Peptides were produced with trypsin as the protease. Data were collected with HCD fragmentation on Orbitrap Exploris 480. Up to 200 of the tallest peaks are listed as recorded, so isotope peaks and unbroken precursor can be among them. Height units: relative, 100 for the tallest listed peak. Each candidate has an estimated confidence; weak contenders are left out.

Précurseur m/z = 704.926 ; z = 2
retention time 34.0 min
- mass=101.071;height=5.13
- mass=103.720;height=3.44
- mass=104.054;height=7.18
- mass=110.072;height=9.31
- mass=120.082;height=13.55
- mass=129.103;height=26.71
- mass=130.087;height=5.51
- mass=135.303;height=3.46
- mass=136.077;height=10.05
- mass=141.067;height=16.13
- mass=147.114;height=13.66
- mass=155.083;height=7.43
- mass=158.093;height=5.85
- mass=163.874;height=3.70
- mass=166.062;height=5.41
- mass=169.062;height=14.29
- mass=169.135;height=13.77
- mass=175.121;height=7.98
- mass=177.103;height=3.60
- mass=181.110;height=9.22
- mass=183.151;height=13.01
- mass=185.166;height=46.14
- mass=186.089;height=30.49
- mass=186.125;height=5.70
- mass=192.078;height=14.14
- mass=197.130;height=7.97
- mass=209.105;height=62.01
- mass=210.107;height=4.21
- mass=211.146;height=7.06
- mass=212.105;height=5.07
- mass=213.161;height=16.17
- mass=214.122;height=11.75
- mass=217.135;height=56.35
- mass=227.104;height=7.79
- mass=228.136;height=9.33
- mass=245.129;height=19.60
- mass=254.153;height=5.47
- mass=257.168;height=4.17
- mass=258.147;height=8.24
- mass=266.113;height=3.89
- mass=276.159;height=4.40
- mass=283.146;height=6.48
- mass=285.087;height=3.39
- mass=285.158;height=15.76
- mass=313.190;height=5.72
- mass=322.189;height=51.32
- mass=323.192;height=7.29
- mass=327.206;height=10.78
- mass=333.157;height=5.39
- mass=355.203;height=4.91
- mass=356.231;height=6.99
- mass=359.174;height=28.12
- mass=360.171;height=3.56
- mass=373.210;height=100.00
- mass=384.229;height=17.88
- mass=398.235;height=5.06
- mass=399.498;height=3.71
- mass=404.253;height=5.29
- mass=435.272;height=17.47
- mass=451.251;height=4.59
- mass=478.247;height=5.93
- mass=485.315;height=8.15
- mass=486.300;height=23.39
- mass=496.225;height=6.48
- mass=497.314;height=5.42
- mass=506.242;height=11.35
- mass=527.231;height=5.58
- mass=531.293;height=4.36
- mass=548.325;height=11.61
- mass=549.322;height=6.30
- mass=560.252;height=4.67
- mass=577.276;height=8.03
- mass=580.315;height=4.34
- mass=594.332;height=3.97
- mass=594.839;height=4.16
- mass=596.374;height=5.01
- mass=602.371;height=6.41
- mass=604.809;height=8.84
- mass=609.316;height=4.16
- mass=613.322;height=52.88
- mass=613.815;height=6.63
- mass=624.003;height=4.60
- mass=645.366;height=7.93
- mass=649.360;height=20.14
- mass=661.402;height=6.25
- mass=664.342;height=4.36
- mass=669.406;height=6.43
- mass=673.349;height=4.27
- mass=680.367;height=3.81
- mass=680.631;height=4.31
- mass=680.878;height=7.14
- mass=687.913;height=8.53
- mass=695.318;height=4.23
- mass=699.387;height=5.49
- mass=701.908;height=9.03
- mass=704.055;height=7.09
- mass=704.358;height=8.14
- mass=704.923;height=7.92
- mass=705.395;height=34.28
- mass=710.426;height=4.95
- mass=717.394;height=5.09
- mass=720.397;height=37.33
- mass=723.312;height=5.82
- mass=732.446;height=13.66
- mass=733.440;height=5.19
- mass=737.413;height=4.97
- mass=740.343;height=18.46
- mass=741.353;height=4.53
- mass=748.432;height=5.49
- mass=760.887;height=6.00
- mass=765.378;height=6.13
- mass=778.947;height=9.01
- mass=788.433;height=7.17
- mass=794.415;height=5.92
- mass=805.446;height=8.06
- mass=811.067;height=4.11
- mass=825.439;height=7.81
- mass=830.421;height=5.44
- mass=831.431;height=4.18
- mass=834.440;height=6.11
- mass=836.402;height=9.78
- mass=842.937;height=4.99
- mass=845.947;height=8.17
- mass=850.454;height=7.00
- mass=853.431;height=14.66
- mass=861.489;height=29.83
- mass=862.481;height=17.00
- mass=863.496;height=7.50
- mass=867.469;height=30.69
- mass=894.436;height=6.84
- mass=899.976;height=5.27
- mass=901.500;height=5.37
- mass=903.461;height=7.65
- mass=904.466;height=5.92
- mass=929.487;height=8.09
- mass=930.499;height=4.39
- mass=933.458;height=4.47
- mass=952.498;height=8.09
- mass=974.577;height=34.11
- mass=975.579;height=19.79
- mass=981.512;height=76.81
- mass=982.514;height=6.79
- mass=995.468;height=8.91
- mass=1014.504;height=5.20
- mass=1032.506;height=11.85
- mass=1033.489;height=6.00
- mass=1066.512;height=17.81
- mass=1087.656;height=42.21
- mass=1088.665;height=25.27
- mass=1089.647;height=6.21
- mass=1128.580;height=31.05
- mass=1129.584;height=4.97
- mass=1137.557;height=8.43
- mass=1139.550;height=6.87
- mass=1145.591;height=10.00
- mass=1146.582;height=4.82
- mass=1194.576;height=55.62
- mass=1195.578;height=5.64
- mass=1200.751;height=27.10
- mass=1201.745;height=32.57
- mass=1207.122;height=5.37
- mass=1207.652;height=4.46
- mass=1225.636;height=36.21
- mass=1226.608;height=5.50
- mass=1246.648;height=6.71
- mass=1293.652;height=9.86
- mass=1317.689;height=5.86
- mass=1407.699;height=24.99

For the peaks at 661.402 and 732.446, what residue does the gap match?
The gap is 71.044, which matches alanine (A), residue mass 71.037.

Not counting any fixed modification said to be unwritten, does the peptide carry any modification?
No modification to report.

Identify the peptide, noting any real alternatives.
AHLLLEALPYIR, 0.99

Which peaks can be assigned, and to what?
110.072: imm H | 136.077: imm Y | 158.093: y1-17 | 175.121: y1 | 181.110: a2 | 209.105: b2 | 210.107: b2 isotope | 322.189: b3 | 323.192: b3 isotope | 435.272: b4 | 531.293: y4-17 | 548.325: y4 | 661.402: y5 | 669.406: y11^2 | 704.923: precursor^2 | 732.446: y6 | 748.432: b7 | 861.489: y7 | 974.577: y8 | 975.579: y8 isotope | 1087.656: y9 | 1088.665: y9 isotope | 1200.751: y10 | 1201.745: y10 isotope
Probable second peptide in the scan: ANPFNFAYLPEK (2+), giving 147.114: y1 | 186.089: b2 | 276.159: y2 | 373.210: y3 | 649.360: y5 | 720.397: y6 | 867.469: y7 | 981.512: y8 | 1128.580: y9 | 1225.636: y10